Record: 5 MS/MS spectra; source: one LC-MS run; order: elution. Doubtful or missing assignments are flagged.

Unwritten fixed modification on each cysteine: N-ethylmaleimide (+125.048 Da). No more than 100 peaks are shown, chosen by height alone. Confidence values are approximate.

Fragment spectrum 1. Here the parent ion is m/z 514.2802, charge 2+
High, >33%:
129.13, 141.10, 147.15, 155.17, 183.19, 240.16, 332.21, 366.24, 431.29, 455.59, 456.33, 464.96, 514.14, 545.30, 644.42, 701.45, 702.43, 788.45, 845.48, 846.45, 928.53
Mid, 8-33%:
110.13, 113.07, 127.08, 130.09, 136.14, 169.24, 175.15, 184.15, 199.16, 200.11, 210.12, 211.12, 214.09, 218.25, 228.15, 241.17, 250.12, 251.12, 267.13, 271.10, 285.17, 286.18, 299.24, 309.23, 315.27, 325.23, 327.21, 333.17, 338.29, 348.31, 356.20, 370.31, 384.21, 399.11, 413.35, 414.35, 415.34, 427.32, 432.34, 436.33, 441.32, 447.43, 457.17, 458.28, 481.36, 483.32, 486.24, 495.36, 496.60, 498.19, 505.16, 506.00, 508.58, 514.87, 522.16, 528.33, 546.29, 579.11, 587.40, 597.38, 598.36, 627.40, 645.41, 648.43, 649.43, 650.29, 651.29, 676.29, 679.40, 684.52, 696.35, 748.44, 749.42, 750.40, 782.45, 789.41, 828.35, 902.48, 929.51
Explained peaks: b2 183.19, y9 845.48, a2 155.17, y5 545.30, y7 701.45, b3 240.16, y3 332.21, y1-H2O 129.13, y8 788.45, y4 431.29, y1 147.15, y6 644.42, y9 M+1 846.45, y7 M+1 702.43, b5-H2O 366.24, b7 597.38, b5 384.21, a4 299.24, y8 M+1 789.41, y5 M+1 546.29, y2 218.25, b4 327.21, y10 902.48, y6 M+1 645.41, b6 483.32, b8 696.35, b8-NH3 679.40, y4 M+1 432.34, b4-H2O 309.23, y5-NH3 528.33, y6-NH3 627.40
Call: [Delta:H(2)C(2)]-VGGSGVNVNAK
Confidence in the match: 85%
Error: +0.0 ppm | Explained intensity: 50% | Order taken from the database: none

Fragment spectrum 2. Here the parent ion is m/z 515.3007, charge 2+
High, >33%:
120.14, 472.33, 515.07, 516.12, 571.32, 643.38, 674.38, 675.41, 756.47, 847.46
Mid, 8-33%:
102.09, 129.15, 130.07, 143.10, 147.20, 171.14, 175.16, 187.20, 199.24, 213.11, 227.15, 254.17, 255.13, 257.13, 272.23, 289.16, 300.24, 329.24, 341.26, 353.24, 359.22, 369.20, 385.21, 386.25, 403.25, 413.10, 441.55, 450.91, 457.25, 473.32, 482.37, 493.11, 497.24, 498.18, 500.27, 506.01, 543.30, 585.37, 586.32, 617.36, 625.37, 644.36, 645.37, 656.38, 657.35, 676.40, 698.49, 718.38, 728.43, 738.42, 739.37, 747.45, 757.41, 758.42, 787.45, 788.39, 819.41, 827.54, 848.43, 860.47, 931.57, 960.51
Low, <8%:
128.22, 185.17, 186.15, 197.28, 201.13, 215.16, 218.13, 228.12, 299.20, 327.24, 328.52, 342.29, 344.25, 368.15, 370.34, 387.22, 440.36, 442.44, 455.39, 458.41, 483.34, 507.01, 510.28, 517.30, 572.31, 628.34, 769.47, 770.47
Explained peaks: b6 756.47, b5 643.38, b6 M+1 757.41, b5 M+1 644.36, b1 171.14, a1 143.10, y1 175.16, b6-NH3 739.37, b5-H2O 625.37, b4-NH3 497.24, b6-H2O 738.42, y3-H2O 369.20, b2 272.23, b2-H2O 254.17, b3 385.21, b3-NH3 368.15, y5-NH3 628.34
Call: [Acetyl]-KTLEEIVR
Confidence in the match: 65%

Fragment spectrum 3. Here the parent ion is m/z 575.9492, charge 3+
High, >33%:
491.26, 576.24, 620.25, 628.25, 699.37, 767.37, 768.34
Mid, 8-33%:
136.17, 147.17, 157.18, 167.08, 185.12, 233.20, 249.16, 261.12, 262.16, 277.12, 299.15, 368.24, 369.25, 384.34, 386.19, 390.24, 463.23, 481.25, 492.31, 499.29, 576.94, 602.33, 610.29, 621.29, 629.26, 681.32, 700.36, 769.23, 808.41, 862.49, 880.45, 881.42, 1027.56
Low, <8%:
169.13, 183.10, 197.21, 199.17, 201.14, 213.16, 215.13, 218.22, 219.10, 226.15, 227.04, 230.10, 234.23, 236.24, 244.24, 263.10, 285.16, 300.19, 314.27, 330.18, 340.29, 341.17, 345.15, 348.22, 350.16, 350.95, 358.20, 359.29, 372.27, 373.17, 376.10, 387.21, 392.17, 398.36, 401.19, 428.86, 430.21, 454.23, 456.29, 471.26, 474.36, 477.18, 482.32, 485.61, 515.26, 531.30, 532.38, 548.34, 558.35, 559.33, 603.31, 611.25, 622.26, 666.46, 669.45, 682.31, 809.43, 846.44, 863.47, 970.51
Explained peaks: y6 767.37, y6 M+1 768.34, b6 628.25, y4 491.26, b7 699.37, y5 620.25, y7 880.45, b5-H2O 481.25, b4-H2O 368.24, b4 386.19, y7 M+1 881.42, b3 299.15, b6 M+1 629.26, y5 M+1 621.29, y2 262.16, y7-H2O 862.49, b5 499.29, b7 M+1 700.36, y5-H2O 602.33, y8 1027.56, b6-H2O 610.29, y3 390.24, y6++ 384.34, y1 147.17, b4-H2O M+1 369.25, a2 157.18, y4 M+1 492.31, b2 185.12, b2-H2O 167.08, b7-H2O 681.32, b4 M+1 387.21, y3-NH3 373.17, b8 846.44, b7++ 350.16
Call: [Acetyl]-AANSLEAFIFETQDK
Confidence in the match: 85%
Error: +0.0 ppm | Explained intensity: 58% | Order taken from the database: A1-A2

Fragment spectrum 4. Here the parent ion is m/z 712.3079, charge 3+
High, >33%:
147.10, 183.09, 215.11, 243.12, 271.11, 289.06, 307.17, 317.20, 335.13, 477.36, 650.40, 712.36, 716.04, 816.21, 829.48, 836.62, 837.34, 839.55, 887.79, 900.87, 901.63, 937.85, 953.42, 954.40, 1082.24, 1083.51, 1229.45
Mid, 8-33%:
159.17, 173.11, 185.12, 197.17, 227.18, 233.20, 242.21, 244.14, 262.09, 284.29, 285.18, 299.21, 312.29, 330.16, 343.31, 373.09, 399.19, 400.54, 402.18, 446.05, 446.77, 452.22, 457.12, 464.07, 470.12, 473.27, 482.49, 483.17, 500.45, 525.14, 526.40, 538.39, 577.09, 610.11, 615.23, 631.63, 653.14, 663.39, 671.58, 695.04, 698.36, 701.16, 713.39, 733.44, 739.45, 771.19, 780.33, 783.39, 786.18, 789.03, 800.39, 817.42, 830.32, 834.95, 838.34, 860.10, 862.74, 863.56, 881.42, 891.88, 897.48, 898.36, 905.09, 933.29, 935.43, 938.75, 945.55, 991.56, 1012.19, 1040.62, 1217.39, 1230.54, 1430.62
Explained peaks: y16++ 954.40, b13++ 716.04, b15++ 816.21, y1 147.10, b13 1430.62, b2 227.18, b4++ 242.21, b14++ 780.33, b5++ 299.21, b4 483.17
Call: EPQKNESSNASEEEACEK at M+1
Confidence in the match: 30%

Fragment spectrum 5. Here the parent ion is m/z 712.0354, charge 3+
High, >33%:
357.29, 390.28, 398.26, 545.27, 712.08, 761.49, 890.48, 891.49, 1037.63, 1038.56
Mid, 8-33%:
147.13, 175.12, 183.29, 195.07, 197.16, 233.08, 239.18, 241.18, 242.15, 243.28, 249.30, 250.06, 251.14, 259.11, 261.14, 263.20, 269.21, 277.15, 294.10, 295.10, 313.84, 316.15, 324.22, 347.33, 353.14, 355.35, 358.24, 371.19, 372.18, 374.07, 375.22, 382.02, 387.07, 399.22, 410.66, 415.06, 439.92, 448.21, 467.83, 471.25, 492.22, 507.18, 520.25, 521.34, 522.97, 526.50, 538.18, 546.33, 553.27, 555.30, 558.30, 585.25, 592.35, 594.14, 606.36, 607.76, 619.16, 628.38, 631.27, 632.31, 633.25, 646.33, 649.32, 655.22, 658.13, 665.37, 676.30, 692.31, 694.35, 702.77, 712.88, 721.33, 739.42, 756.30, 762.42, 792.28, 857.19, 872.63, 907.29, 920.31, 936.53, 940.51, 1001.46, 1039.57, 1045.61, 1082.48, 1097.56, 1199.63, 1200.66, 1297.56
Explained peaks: y3 357.29, b3 398.26, y8 1037.63, b4 545.27, y7 890.48, y6 761.49, b7++ 467.83, a2 241.18, y4 520.25, y3 M+1 358.24, b2 269.21, b5 692.31, b3 M+1 399.22, b4 M+1 546.33, y6 M+1 762.42, y10++ 658.13, b8 1097.56, y1 147.13
Call: [Acetyl]-LLEFFQNYFEIQYPLK
Confidence in the match: 90%
Error: +1.0 ppm | Explained intensity: 32% | Order taken from the database: L1-L2, I11-Q12, P14-L15

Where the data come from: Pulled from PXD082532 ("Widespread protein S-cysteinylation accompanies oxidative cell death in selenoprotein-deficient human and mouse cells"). Species in the dataset: Homo sapiens and Mus musculus. Sample conditions: extract: in-gel tryptic digest. Cleavage enzyme: trypsin. Peptides were fragmented with HCD and the spectra were recorded on Orbitrap Fusion Lumos. Fragment m/z values are accurate only to about 0.5.